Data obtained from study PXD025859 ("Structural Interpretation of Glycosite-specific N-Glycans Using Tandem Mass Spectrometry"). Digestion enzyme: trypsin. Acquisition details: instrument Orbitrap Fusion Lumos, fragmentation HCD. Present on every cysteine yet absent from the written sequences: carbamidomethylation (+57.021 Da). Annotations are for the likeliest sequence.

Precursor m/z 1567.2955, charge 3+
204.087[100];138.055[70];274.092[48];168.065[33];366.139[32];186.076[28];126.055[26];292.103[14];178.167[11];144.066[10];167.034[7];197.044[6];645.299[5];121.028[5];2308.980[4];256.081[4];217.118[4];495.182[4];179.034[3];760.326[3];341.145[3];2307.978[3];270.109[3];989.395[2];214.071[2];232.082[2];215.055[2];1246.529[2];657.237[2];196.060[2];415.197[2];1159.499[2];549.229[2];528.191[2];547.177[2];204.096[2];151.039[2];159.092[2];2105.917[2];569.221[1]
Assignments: nothing assigned
Interpretation: unidentified